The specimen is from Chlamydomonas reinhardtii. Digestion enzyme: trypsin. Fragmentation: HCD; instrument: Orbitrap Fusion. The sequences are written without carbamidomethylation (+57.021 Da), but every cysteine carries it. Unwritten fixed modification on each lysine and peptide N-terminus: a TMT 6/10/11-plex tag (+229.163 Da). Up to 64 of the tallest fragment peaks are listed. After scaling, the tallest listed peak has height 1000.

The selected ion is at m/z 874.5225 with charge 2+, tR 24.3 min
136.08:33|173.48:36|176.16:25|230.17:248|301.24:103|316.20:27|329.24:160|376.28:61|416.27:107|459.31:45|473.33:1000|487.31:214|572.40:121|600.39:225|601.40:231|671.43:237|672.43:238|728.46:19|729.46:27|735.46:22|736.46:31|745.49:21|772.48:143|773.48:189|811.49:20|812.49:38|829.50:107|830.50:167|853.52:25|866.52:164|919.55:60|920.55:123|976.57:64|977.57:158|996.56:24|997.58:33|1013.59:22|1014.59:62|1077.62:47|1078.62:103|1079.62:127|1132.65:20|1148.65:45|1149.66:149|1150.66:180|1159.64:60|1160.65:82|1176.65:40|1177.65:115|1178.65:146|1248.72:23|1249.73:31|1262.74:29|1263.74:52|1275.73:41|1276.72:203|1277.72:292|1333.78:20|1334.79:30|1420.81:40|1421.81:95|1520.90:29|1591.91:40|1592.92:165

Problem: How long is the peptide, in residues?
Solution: A total of 13 residues.

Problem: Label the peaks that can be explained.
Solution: {"Y immonium": 136.08, "whole tag": 230.17, "a1": 301.24, "b1": 329.24, "y1": 376.28, "b2": 416.27, "a3": 459.31, "y2": 473.33, "b3": 487.31, "y3": 572.40, "b4": 600.39, "b5": 671.43, "y4": 735.46, "b6": 772.48, "b7-H2O": 811.49, "b7": 829.50, "y6": 919.55, "y7": 976.57, "b9": 1013.59, "y8": 1077.62, "y9": 1148.65, "b10": 1176.65}

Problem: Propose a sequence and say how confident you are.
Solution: VSALATGPSYVPK
ID confidence: 0.99

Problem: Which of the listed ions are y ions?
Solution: y1, y2, y3, y4, y6, y7, y8 and y9.

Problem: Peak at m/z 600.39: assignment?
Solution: That peak, m/z 600.39, is b4: the first 4 residues (VSAL), charge 1+.

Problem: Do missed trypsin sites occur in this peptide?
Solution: Missed sites: 0.